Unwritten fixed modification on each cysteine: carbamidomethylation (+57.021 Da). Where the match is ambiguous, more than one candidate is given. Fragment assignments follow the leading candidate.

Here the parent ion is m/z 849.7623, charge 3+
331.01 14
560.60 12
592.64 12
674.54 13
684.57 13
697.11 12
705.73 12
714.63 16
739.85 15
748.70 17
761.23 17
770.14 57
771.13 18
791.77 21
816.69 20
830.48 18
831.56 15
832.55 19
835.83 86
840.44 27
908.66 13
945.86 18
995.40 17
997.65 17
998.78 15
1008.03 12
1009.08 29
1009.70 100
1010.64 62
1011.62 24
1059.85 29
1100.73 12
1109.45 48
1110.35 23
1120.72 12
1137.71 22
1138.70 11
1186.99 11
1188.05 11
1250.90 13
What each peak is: 1009.70: y8; 1137.71: y9 +Q; 1250.90: y10 +L; 995.40: y16(2+); 1059.85: y17(2+) +E; 1109.45: y18(2+) +V; 770.14: b13(2+); 1120.72: y9-17; 697.11: b12-18(2+); 1010.64: y8 isotope; 1138.70: y9 isotope
Shortlist:
  (carb)-MGVVECAKHELLQPFNVLYEK: very low, 35%
Observed mass: 2546.265 Da

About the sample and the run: Organisms in this study: Homo sapiens and Mus musculus. Polysome or detergent-resistant aggregate proteins precipitated with methanol-chloroform, reduced, alkylated and trypsin digested in urea. Peptides were separated by nanoLC on a C18 EASY-Spray column and analysed by data-dependent MS/MS on a Q Exactive Plus or Orbitrap Elite. Experimental condition: method: CID, ion trap MS/MS peak list (MaxQuant). Cleavage enzyme: trypsin. Fragment tolerance: 0.5 m/z.